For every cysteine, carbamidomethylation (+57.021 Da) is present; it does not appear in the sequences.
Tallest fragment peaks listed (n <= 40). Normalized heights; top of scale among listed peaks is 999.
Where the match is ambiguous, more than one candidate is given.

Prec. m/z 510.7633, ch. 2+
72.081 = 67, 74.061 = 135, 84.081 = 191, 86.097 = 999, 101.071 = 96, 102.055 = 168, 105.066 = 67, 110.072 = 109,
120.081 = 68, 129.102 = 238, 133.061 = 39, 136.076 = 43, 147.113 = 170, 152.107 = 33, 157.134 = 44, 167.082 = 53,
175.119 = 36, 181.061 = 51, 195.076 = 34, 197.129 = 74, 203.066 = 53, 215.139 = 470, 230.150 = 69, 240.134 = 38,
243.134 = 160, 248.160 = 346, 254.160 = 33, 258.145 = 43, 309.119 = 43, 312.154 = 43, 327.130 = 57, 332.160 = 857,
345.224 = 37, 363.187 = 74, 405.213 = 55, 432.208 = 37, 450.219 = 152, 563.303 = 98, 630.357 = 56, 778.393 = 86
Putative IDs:
- LESQLSDTK	0.99
Error: -1.4 ppm
Matched intensity: 65%
Bond coverage: 6 of 8
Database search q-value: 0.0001
Species: Saccharomyces cerevisiae
Observed mass: 1019.512 Da
Order not fixed by the main ion series: L1-E2, S3-Q4
Interpreted peaks:
72.081 = 67 <unknown>, 74.061 = 135 <T immonium>, 84.081 = 191 <K-NH3 immonium>, 86.097 = 999 <L/I immonium>, 101.071 = 96 <Q immonium>, 102.055 = 168 <E immonium>, 105.066 = 67 <unknown>, 110.072 = 109 <unknown>,
120.081 = 68 <unknown>, 129.102 = 238 <y1-H2O>, 133.061 = 39 <unknown>, 136.076 = 43 <unknown>, 147.113 = 170 <y1>, 152.107 = 33 <unknown>, 157.134 = 44 <unknown>, 167.082 = 53 <unknown>,
175.119 = 36 <unknown>, 181.061 = 51 <unknown>, 195.076 = 34 <unknown>, 197.129 = 74 <unknown>, 203.066 = 53 <internal-SD>, 215.139 = 470 <a2>, 230.150 = 69 <y2-H2O>, 240.134 = 38 <unknown>,
243.134 = 160 <b2>, 248.160 = 346 <y2>, 254.160 = 33 <unknown>, 258.145 = 43 <unknown>, 309.119 = 43 <unknown>, 312.154 = 43 <b3-H2O>, 327.130 = 57 <unknown>, 332.160 = 857 <unknown>,
345.224 = 37 <unknown>, 363.187 = 74 <y3>, 405.213 = 55 <unknown>, 432.208 = 37 <y4-H2O>, 450.219 = 152 <y4>, 563.303 = 98 <y5>, 630.357 = 56 <unknown>, 778.393 = 86 <y7>

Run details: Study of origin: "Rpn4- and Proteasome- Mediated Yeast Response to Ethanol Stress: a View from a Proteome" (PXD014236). This sample is of Saccharomyces cerevisiae origin. Sample details: medium: YPD. The peptides come from proteins digested with trypsin. Data acquired on Q Exactive HF.